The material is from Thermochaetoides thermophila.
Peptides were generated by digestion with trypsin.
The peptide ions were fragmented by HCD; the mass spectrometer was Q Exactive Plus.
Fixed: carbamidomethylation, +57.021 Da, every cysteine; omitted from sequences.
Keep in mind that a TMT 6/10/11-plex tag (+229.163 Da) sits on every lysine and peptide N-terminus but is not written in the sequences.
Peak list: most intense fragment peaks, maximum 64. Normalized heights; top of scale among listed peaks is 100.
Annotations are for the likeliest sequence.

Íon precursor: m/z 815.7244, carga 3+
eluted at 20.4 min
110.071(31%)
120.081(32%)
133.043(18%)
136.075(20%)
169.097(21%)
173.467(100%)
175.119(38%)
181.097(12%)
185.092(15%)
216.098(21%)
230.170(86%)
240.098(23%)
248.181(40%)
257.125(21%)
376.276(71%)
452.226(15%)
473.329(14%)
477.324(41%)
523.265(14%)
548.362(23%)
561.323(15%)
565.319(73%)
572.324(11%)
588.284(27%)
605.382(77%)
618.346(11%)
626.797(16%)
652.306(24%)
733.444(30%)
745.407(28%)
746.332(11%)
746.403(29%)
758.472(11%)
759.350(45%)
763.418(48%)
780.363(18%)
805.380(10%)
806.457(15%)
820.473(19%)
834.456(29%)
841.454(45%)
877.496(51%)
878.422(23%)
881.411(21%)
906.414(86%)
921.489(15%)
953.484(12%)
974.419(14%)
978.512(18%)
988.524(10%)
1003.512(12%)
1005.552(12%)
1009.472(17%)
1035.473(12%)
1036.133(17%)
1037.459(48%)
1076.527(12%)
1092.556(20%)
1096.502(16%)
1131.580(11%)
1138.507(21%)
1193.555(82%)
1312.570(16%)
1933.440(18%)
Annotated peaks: {"376.28": "y1", "477.32": "y2", "548.36": "y3", "605.38": "y4", "733.44": "y5", "820.47": "y6", "877.50": "y7", "1005.55": "y8", "588.28": "b4", "759.35": "b7", "906.41": "b8", "1037.46": "b9", "1138.51": "b10", "1312.57": "b12", "988.52": "y8-17", "878.42": "a8", "257.13": "int(QGA)", "120.08": "immonium F", "230.17": "intact tag"}
Assignment: GGEDGGGFMTSSQQGSQGATK
P(correct): 0.99
Modified residues: only the fixed ones | Mass error: -5.3 ppm | Cleavages seen: 14 of 20 | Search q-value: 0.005 | From protein: Uncharacterized protein (CTHT_0033440, G0S5S4) | Residues: 12-32 | Organism: Chaetomium thermophilum | Peptide ends: one end was not made by the enzyme